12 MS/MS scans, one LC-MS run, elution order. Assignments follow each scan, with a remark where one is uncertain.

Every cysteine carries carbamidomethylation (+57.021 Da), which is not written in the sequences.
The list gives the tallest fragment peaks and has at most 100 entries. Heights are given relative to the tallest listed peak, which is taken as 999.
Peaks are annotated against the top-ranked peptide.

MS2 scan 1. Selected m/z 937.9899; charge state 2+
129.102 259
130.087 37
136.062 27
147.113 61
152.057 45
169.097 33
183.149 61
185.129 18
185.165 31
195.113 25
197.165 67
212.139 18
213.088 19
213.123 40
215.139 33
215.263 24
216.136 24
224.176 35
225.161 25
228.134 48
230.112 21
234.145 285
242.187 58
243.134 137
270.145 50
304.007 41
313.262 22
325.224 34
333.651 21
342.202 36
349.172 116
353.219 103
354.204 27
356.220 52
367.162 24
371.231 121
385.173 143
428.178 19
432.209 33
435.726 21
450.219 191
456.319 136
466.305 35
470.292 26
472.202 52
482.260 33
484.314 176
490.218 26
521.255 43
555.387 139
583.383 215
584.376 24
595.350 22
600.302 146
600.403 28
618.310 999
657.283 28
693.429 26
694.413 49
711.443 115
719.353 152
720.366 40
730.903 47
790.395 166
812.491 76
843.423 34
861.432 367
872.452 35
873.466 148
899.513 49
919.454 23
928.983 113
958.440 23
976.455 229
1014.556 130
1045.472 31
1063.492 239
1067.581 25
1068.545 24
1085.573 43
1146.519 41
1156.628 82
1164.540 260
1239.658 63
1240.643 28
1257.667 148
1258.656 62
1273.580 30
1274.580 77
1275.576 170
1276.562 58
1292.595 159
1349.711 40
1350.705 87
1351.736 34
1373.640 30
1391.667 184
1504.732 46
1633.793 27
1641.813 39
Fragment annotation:
147.113	y1 +K
234.145	y2 +S
349.172	y3 +D
450.219	y4 +T
521.255	y5 +A
618.310	y6 +P
719.353	y7 +T
790.395	y8 +A
861.432	y9 +A
976.455	y10 +N(deam)
1063.492	y11 +S
1164.540	y12 +T
1292.595	y13 +Q
1391.667	y14 +V
1504.732	y15 +I
1633.793	y16 +E
242.187	b2 +KL
371.231	b3 +E
484.314	b4 +I
583.383	b5 +V
711.443	b6 +Q
812.491	b7 +T
899.513	b8 +S
1014.556	b9 +N(deam)
1085.573	b10 +A
1156.628	b11 +A
1257.667	b12 +T
1641.813	b16
129.102	y1-18
130.087	y1-17
216.136	y2-18
432.209	y4-18
600.302	y6-18
843.423	y9-18
958.440	y10-18
1045.472	y11-18
1146.519	y12-18
1274.580	y13-18
1275.576	y13-17
1373.640	y14-18
224.176	b2-18
225.161	b2-17
353.219	b3-18
354.204	b3-17
466.305	b4-18
693.429	b6-18
694.413	b6-17
1067.581	b10-18
1068.545	b10-17
1239.658	b12-18
1240.643	b12-17
456.319	a4
555.387	a5
928.983	parent-18^2
169.097	internal PA
215.139	internal LE-28
228.134	internal VQ
230.112	internal QT
243.134	internal LE
270.145	internal ATP
342.202	internal EIV
356.220	internal LEI
385.173	internal PATD
472.202	internal PATDS
Interpretation: KLEIVQTSN(deam)AATPATDSK (very high)
Molecular formula: C79H135N21O31 | Precursor error: +1.0 ppm

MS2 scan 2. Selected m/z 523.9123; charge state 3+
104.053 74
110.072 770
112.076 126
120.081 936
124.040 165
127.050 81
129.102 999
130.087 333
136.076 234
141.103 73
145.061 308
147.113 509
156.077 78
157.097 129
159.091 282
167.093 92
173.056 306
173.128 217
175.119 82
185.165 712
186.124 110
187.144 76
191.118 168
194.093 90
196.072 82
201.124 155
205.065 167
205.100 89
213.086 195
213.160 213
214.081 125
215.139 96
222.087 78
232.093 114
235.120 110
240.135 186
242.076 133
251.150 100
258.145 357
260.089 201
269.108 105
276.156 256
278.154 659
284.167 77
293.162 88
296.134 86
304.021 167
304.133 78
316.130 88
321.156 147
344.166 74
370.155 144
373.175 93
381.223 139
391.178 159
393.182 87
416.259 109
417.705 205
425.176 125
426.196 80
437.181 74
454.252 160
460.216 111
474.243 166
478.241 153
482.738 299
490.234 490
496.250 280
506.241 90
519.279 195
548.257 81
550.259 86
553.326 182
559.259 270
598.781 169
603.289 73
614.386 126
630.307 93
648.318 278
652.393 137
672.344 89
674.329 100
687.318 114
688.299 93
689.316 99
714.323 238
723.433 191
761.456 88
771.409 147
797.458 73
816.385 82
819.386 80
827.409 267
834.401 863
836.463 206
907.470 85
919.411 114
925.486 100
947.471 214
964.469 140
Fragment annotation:
147.113	y1 +K
278.154	y2 +M
393.182	y3 +D
490.234	y4 +P
714.323	y6 +SH
827.409	y7 +L
964.469	y8 +H
482.738	y8^2
548.257	y9^2 +M
598.781	y10^2 +T
173.056	b2 +DG
260.089	b3 +S
373.175	b4 +L
129.102	y1-18
130.087	y1-17
242.076	b3-18
145.061	a2
232.093	a3
240.135	internal GSL-18
258.145	internal GSL
370.155	internal TMH
437.181	internal SHPD
104.053	imm(M)
110.072	imm(H)
Interpretation: DGSLTMHLSHPDMK via the M+1 peak (very high)
Molecular formula: C65H105N19O22S2

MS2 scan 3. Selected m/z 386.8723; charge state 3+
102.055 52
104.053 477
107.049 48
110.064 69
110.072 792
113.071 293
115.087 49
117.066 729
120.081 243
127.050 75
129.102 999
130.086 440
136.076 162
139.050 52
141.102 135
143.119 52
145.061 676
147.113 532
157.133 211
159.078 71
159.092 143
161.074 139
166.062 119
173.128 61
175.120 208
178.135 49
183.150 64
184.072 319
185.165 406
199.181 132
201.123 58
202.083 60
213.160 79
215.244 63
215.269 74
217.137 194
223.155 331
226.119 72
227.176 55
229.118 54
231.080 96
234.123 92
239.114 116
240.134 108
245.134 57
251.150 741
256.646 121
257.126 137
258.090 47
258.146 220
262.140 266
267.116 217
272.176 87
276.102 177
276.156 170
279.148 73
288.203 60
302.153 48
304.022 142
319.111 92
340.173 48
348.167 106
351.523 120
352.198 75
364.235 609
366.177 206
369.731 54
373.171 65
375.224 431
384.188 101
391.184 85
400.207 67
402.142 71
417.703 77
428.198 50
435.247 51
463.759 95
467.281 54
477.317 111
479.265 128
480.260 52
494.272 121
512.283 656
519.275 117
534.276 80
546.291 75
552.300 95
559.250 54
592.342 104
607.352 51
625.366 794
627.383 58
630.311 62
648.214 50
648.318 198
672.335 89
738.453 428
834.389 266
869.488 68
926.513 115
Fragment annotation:
147.113	y1 +K
262.140	y2 +D
375.224	y3 +L
512.283	y4 +H
256.646	y4^2
625.366	y5 +L
738.453	y6 +I
369.731	y6^2
869.488	y7 +M
435.247	y7^2
926.513	y8 +G
463.759	y8^2
145.061	b2 +SG
129.102	y1-18
130.086	y1-17
494.272	y4-18
607.352	y5-18
127.050	b2-18
402.142	b5-18
117.066	a2
184.072	internal GSG-18
202.083	internal GSG
258.090	internal SGM-18
276.102	internal SGM
302.153	internal GMI
364.235	internal ILH
366.177	internal HLD
477.317	internal ILHL
479.265	internal LHLD
104.053	imm(M)
110.072	imm(H)
Interpretation: SGSGMILHLDK via the M+1 peak (very high)
Molecular formula: C49H84N14O16S

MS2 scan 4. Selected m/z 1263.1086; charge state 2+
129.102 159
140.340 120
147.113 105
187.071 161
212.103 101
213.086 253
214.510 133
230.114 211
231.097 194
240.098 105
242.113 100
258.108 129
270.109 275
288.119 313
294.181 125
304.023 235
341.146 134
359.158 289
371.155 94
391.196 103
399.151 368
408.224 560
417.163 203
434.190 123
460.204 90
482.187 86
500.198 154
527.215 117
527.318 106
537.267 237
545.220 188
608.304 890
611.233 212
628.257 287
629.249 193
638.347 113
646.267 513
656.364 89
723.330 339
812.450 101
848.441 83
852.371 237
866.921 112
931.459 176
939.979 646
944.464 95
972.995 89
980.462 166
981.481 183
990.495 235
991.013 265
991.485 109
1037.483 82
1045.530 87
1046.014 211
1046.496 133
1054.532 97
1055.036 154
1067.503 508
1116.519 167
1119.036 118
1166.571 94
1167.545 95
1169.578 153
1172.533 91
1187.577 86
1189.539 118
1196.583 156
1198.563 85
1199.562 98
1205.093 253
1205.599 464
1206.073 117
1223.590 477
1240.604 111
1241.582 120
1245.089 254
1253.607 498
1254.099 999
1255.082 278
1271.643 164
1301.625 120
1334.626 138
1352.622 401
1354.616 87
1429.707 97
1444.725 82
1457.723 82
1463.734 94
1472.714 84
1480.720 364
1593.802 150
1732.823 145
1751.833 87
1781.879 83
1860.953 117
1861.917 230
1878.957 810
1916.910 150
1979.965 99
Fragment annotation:
147.113	y1 +K
294.181	y2 +F
408.224	y3 +N
537.267	y4 +E
608.304	y5 +A
723.330	y6 +D
852.371	y7 +E
980.462	y8 +K
1067.503	y9 +S
1166.571	y10 +V
1223.590	y11 +G
1352.622	y12 +E
1480.720	y13 +K
1593.802	y14 +L
1781.879	y16 +ST
1878.957	y17 +P
939.979	y17^2
1979.965	y18 +T
990.495	y18^2
1054.532	y19^2 +Q
1119.036	y20^2 +E
1169.578	y21^2 +T
1205.093	y22^2 +A
187.071	b2 +DA
288.119	b3 +T
417.163	b4 +E
545.220	b5 +Q
646.267	b6 +T
1301.625	b12
1457.723	b14 +GV
1916.910	b18
1189.539	b22^2
129.102	y1-18
391.196	y3-17
1205.599	y11-18
1334.626	y12-18
1860.953	y17-18
1861.917	y17-17
931.459	y17-17^2
981.481	y18-18^2
1045.530	y19-18^2
1046.014	y19-17^2
1196.583	y22-17^2
270.109	b3-18
399.151	b4-18
527.215	b5-18
628.257	b6-18
629.249	b6-17
1253.607	parent-18^2
1254.099	parent-17^2
212.103	internal QT-18
213.086	internal TE-18
230.114	internal QT
231.097	internal TE
240.098	internal EQ-18
258.108	internal EQ
341.146	internal TEQ-18
359.158	internal TEQ
460.204	internal TEQT
527.318	internal PSTLK
656.364	internal PSTLKE
1055.036	y19^2 iso1
Interpretation: DATEQTPSTLKEGVSKEDAENFK via the M+1 peak (very high)
Molecular formula: C106H170N28O43

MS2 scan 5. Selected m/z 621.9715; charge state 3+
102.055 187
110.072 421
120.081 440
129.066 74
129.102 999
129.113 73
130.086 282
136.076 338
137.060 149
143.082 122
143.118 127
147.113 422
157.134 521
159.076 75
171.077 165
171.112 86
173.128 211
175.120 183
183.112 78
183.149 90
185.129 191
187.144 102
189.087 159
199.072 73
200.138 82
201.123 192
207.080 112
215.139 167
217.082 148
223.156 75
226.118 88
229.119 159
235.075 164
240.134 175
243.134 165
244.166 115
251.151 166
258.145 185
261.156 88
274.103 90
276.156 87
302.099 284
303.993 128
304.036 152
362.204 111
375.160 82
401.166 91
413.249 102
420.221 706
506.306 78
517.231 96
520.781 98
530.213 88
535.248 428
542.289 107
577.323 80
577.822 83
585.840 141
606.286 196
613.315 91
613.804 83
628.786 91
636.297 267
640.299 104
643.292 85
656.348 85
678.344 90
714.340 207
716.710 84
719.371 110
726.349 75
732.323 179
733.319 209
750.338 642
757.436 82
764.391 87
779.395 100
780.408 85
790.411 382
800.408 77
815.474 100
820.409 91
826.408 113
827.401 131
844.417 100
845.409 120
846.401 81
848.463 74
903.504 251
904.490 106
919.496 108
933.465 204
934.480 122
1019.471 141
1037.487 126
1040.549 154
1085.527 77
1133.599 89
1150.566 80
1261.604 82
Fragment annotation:
147.113	y1 +K
276.156	y2 +E
606.286	y5 +CGI
719.371	y6 +I
790.411	y7 +A
903.504	y8 +I
1040.549	y9 +H
520.781	y9^2
577.323	y10^2 +I
678.344	y12^2 +SD
764.391	y14^2 +TA
235.075	b2 +M(ox)S
129.102	y1-18
130.086	y1-17
258.145	y2-18
171.077	b2-64
207.080	a2
102.055	imm(E)
110.072	imm(H)
577.822	y10^2 iso1
Interpretation: M(ox)STTASDIHIAICGIEK via the M+1 peak (very high)
Molecular formula: C77H131N21O28S2

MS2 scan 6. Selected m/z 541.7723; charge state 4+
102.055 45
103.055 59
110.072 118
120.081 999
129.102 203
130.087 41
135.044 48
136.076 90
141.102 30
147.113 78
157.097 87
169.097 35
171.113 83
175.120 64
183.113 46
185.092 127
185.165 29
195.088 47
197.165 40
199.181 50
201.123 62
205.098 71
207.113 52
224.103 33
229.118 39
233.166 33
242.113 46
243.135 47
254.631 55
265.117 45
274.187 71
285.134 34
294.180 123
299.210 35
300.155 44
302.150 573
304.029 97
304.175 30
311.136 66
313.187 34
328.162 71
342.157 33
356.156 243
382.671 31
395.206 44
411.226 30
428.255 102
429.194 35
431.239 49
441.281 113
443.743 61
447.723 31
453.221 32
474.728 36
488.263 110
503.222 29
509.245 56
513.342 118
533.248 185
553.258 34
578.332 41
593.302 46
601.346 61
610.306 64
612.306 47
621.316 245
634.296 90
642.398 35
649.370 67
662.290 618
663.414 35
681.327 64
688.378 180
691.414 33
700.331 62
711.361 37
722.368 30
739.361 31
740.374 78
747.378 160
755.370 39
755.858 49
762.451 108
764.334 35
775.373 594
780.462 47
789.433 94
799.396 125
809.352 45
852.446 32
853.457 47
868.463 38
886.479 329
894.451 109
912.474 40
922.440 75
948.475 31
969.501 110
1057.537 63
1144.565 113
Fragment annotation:
147.113	y1 +K
294.180	y2 +F
431.239	y3 +H
488.263	y4 +G
601.346	y5 +L
201.123	y5^3
688.378	y6 +S
789.433	y7 +T
886.479	y8 +P
443.743	y8^2
1057.537	y10 +GN
1144.565	y11 +S
621.316	y12^2 +P
304.175	b2 +FR
533.248	b4 +ND
662.290	b5 +E
775.373	b6 +L
922.440	b7 +F
129.102	y1-18
130.087	y1-17
868.463	y8-18
612.306	y12-18^2
634.296	a5
747.378	a6
894.451	a7
157.097	internal PS-28
171.113	internal LG
185.092	internal PS
195.088	internal GH
224.103	internal PSG-18
242.113	internal PSG
243.135	internal EL
285.134	internal HF
342.157	internal GHF
356.156	internal PSGN
395.206	internal SLGH
593.302	internal PTSLGH
102.055	imm(E)
110.072	imm(H)
120.081	imm(F)
Interpretation: FRNDELFPSGNPTSLGHFK via the M+1 peak (very high)
Molecular formula: C98H143N27O29

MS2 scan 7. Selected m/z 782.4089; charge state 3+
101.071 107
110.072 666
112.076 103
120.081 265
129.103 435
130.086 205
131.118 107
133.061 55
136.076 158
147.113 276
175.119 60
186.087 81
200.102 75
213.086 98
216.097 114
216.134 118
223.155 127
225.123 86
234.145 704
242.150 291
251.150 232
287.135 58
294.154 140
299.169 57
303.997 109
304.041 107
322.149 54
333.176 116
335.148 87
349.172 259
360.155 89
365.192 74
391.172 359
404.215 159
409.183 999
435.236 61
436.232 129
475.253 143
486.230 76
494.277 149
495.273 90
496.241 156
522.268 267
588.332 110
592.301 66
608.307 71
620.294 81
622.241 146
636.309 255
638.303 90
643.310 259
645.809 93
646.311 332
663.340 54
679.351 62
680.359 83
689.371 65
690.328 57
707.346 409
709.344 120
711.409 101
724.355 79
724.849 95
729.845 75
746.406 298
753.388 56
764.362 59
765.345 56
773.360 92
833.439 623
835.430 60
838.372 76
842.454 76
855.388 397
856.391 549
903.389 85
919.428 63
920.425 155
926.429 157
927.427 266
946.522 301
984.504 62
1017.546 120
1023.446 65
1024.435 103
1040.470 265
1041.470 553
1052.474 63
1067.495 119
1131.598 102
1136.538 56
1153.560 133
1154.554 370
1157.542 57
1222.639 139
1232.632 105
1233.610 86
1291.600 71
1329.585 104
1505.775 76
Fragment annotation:
147.113	y1 +K
333.176	y3 +GE
404.215	y4 +A
475.253	y5 +A
588.332	y6 +L
689.371	y7 +T
746.406	y8 +G
833.439	y9 +S
946.522	y10 +L
1017.546	y11 +A
1131.598	y12 +N
1232.632	y13 +T
242.150	b2 +IQ
984.504	b10
129.103	y1-18
130.086	y1-17
365.192	y8-17^2
608.307	y13-17^2
225.123	b2-17
101.071	imm(Q)
Interpretation: IQSSLANAQAQTNALSGTLAAGEK via the M+1 peak (very high)
Molecular formula: C97H166N30O37

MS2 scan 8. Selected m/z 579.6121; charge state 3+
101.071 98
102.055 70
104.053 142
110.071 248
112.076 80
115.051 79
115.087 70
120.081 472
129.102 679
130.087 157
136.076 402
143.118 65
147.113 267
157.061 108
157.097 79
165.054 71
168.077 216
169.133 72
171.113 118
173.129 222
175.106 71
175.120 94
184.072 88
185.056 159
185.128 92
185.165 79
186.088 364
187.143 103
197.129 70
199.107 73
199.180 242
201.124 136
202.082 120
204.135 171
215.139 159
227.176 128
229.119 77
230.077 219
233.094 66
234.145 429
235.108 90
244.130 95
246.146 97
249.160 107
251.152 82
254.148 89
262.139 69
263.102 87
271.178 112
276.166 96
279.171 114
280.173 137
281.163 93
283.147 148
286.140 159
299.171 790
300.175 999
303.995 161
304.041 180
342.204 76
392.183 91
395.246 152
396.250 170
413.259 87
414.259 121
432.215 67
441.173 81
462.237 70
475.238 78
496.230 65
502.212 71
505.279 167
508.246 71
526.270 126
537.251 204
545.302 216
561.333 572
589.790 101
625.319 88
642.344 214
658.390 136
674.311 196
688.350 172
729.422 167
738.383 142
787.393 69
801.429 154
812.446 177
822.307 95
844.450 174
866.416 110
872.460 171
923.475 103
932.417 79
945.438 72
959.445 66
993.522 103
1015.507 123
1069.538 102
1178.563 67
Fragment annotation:
147.113	y1 +K
234.145	y2 +S
537.251	y5 +STD
674.311	y6 +H
787.393	y7 +L
1015.507	y9 +DL
1178.563	y10 +Y
589.790	y10^2
230.077	b2 +NN(deam)
129.102	y1-18
130.087	y1-17
202.082	a2
101.071	imm(Q)
110.071	imm(H)
136.076	imm(Y)
Interpretation: NN(deam)QSLYDLLHSTDSK via the M+1 peak (low); alternatively N(deam)NQSLYDLLHSTDSK via the M+1 peak (very low)

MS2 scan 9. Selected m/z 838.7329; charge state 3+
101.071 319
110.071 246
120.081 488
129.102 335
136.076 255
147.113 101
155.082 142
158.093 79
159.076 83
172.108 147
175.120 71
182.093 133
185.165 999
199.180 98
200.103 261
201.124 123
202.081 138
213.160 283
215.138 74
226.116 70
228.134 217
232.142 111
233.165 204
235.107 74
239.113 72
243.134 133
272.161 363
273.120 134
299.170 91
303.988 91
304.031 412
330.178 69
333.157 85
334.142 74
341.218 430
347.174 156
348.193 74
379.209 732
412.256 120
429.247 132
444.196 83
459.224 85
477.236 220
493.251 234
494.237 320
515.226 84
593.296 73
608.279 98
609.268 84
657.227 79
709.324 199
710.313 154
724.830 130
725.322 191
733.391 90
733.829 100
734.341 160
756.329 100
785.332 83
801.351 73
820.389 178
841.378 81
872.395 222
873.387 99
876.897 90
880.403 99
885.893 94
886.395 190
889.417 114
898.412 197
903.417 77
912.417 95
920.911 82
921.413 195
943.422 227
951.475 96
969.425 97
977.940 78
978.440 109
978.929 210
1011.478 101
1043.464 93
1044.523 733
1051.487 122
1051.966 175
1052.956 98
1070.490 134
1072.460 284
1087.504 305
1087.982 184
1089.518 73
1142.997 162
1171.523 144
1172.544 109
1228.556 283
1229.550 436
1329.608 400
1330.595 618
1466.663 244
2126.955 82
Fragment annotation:
175.120	y1 +R
232.142	y2 +G
379.209	y3 +F
493.251	y4 +N
608.279	y5 +D
709.324	y6 +T
872.395	y7 +Y
943.422	y8 +A
1072.460	y9 +E
1171.523	y10 +V
1228.556	y11 +G
1329.608	y12 +T
1466.663	y13 +H
733.829	y13^2
920.911	y17^2
978.440	y18^2 +N(deam)
1051.966	y19^2 +F
1087.504	y20^2 +A
213.160	b2 +LV
341.218	b3 +Q
412.256	b4 +A
593.296	b11^2
903.417	b17^2
1011.478	b19^2 +TD
158.093	y1-17
724.830	y13-18^2
725.322	y13-17^2
841.378	y15-17^2
876.897	y16-17^2
912.417	y17-17^2
969.425	y18-18^2
1043.464	y19-17^2
1142.997	y21-17^2
185.165	a2
159.076	internal TG
172.108	internal QA-28
200.103	internal QA
228.134	internal VQ
235.107	internal AY
239.113	internal HT
299.170	internal VQA
334.142	internal AFN(deam)
347.174	internal QAF
101.071	imm(Q)
110.071	imm(H)
120.081	imm(F)
136.076	imm(Y)
Interpretation: LVQAFN(deam)AATMHTGVEAYTDNFGR (very low); alternatively LVQAFNAATMHTGVEAYTDNFGR via the M+1 peak (very low)

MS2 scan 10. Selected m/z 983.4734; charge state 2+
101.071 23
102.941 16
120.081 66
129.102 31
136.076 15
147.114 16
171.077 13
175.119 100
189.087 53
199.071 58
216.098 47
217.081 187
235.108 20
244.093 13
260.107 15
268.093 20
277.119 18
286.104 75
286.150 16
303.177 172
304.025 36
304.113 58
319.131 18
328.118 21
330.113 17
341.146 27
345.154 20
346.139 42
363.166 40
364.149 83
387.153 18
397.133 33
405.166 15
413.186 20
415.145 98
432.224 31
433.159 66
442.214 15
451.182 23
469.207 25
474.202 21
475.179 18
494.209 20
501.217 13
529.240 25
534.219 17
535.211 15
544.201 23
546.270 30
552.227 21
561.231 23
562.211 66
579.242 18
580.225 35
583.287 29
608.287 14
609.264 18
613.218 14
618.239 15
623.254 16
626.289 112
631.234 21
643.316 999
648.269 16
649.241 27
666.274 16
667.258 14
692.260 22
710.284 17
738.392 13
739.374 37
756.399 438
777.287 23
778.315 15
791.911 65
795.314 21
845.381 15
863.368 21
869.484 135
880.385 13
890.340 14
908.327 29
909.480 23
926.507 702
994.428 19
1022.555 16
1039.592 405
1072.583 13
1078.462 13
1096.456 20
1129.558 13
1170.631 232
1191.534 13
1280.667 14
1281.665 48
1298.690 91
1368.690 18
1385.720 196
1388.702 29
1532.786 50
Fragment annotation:
175.119	y1 +R
303.177	y2 +Q
432.224	y3 +E
643.316	y5 +PN
756.399	y6 +L
869.484	y7 +L
926.507	y8 +G
1039.592	y9 +L
1170.631	y10 +M
1298.690	y11 +Q
1385.720	y12 +S
1532.786	y13 +F
217.081	b2 +SE
304.113	b3 +S
433.159	b4 +E
580.225	b5 +F
667.258	b6 +S
795.314	b7 +Q
1096.456	b10 +MLG
286.150	y2-17
529.240	y4-17
626.289	y5-17
738.392	y6-18
739.374	y6-17
909.480	y8-17
1022.555	y9-17
1280.667	y11-18
1281.665	y11-17
1368.690	y12-17
199.071	b2-18
286.104	b3-18
415.145	b4-18
562.211	b5-18
649.241	b6-18
1191.534	b11-18
189.087	a2
552.227	a5
216.098	internal SQ
235.108	internal FS
244.093	internal NE
260.107	internal QM
277.119	internal EF
341.146	internal PNE
345.154	internal FSQ-18
346.139	internal SEF-18
363.166	internal FSQ
364.149	internal SEF
451.182	internal SEFS
469.207	internal PNEQ
494.209	internal FSQM
101.071	imm(Q)
120.081	imm(F)
Interpretation: SESEFSQMLGLLPNEQR via the M+1 peak (very high)
Molecular formula: C83H133N23O30S

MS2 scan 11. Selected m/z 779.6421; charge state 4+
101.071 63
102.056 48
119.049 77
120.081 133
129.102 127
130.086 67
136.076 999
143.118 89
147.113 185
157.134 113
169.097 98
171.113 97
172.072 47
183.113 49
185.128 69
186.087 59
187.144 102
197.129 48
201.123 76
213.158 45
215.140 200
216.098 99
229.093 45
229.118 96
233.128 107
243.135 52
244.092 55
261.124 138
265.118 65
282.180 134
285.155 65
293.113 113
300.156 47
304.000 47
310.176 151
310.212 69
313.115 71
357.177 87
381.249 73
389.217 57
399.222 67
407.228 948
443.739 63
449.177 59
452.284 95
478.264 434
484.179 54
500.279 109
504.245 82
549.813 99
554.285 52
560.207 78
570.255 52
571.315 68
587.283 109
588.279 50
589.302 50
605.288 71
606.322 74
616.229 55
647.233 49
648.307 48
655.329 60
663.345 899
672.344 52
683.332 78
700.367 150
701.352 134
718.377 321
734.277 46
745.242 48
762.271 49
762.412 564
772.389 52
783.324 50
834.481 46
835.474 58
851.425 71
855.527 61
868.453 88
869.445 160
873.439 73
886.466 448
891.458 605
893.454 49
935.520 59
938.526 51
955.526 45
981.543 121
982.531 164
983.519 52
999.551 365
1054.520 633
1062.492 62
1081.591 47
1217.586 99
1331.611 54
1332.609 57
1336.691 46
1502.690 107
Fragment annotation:
147.113	y1 +K
310.176	y2 +Y
407.228	y3 +P
478.264	y4 +A
606.322	y5 +Q
663.345	y6 +G
762.412	y7 +V
891.458	y8 +E
1054.520	y9 +Y
1217.586	y10 +Y
1502.690	y13 +GNN
215.140	b2 +LT
718.377	b6
886.466	b8 +PA
999.551	b9 +I
129.102	y1-18
130.086	y1-17
389.217	y3-18
589.302	y5-17
873.439	y8-18
197.129	b2-18
310.212	b3-18
554.285	b5-17
700.367	b6-18
701.352	b6-17
868.453	b8-18
869.445	b8-17
981.543	b9-18
982.531	b9-17
1081.591	b10-17
187.144	a2
143.118	internal VA-28
157.134	internal AI-28
169.097	internal PA
171.113	internal VA
172.072	internal GN
185.128	internal AI
186.087	internal QG
201.123	internal ID-28
213.158	internal IV
216.098	internal SQ
229.093	internal NN
229.118	internal ID
233.128	internal PY-28
243.135	internal IE
244.092	internal EN
261.124	internal PY
265.118	internal YE-28
282.180	internal PAI
285.155	internal VGQ
293.113	internal YE
300.156	internal AID
357.177	internal IEN
381.249	internal PAIV
399.222	internal VAID
449.177	internal GNNY
452.284	internal PAIVA
504.245	internal IENF
101.071	imm(Q)
102.056	imm(E)
120.081	imm(F)
136.076	imm(Y)
Interpretation: LTIENFPAIVAIDSQGNNYYEVGQAPYK via the M+1 peak (very high)
Molecular formula: C142H212N34O45

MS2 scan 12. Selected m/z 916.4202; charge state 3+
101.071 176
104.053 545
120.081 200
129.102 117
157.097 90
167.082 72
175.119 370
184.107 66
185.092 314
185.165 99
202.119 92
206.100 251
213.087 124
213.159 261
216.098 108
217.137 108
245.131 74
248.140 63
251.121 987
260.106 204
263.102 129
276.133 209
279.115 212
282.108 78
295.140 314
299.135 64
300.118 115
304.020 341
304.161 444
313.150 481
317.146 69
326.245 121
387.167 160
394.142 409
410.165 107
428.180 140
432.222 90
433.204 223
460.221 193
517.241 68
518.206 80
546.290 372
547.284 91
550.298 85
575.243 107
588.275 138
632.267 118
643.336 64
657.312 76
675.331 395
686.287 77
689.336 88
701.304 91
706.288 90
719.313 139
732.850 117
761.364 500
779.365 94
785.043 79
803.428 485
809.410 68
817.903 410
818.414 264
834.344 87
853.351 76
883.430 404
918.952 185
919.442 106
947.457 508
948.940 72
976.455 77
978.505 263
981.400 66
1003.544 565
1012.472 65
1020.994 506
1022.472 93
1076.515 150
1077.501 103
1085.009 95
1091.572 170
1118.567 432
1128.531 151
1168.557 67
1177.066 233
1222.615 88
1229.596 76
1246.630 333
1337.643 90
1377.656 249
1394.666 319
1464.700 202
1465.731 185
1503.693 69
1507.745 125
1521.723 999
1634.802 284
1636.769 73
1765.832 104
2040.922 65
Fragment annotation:
175.119	y1 +R
304.161	y2 +E
433.204	y3 +E
546.290	y4 +L
675.331	y5 +E
803.428	y6 +K
1003.544	y8 +SI
1118.567	y9 +D
1246.630	y10 +Q
1377.656	y11 +M
689.336	y11^2
1464.700	y12 +S
732.850	y12^2
1521.723	y13 +G
761.364	y13^2
1634.802	y14 +L
817.903	y14^2
1765.832	y15 +M
883.430	y15^2
918.952	y16^2 +A
947.457	y17^2 +G
1020.994	y18^2 +F
1085.009	y19^2 +Q
1128.531	y20^2 +S
1177.066	y21^2 +P
785.043	y21^3
279.115	b2 +MF
394.142	b3 +D
706.288	b6 +PSQ
853.351	b7 +F
981.400	b9 +GA
657.312	y5-18
1229.596	y10-17
1503.693	y13-18
1012.472	y18-17^2
1076.515	y19-17^2
1168.557	y21-17^2
251.121	a2
157.097	internal PS-28
167.082	internal PS-18
185.092	internal PS
213.087	internal DP
216.098	internal SQ
217.137	internal ML-28
245.131	internal ML
248.140	internal QF-28
260.106	internal MQ
263.102	internal FD
276.133	internal QF
282.108	internal DPS-18
295.140	internal PSQ-18
300.118	internal DPS
313.150	internal PSQ
428.180	internal DPSQ
460.221	internal PSQF
517.241	internal PSQFG
588.275	internal PSQFGA
101.071	imm(Q)
104.053	imm(M)
120.081	imm(F)
Interpretation: MFDPSQFGAMLGSMQDSIKELEER via the M+1 peak (very high)
Molecular formula: C117H184N30O40S3

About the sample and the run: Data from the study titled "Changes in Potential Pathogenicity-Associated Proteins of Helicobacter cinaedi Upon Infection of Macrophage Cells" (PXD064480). Sample origin: Helicobacter cinaedi CCUG 18818 = ATCC BAA-847. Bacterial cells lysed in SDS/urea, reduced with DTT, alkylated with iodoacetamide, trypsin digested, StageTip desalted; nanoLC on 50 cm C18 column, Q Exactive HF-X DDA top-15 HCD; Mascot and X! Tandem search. Sample conditions: strain: ATCC BAA-847. Digestion was done with trypsin.